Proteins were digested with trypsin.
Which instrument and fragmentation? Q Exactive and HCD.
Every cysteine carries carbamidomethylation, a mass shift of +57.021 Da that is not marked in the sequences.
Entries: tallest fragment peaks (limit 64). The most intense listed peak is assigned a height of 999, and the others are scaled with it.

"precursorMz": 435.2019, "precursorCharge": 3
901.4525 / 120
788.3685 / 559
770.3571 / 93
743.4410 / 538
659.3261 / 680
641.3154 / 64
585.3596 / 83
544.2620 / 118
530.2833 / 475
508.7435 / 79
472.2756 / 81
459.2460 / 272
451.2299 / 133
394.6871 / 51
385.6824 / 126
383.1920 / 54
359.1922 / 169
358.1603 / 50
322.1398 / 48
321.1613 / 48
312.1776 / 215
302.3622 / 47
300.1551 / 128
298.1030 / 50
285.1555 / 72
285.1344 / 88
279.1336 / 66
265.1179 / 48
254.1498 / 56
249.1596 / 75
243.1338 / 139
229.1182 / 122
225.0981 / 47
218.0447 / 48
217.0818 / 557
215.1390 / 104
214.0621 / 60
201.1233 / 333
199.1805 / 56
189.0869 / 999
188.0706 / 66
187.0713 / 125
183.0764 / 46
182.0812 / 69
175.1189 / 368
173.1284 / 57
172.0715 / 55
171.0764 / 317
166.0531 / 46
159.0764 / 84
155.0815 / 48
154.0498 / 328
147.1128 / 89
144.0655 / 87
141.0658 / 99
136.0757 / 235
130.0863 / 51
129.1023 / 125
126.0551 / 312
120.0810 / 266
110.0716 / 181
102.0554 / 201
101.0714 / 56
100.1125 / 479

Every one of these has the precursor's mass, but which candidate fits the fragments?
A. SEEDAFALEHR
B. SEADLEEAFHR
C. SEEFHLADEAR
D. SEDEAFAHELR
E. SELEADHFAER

B, that is, SEADLEEAFHR.

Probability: 99%
Peak assignments:
mz,ion
102.0554,immonium E
110.0716,immonium H
120.0810,immonium F
159.0764,int. AD-CO
175.1189,y1
187.0713,int. AD
189.0869,a2
201.1233,int. DL-CO
215.1390,int. LE-CO
217.0818,b2
229.1182,int. DL
243.1338,int. LE
285.1344,int. FH
300.1551,int. ADL
312.1776,y2
321.1613,y5-H2O 2+
358.1603,int. DLE
385.6824,y6-H2O 2+
394.6871,y6 2+
451.2299,y7 2+
459.2460,y3
508.7435,y8 2+
530.2833,y4
544.2620,y9 2+
641.3154,y5-H2O
659.3261,y5
770.3571,y6-H2O
788.3685,y6
901.4525,y7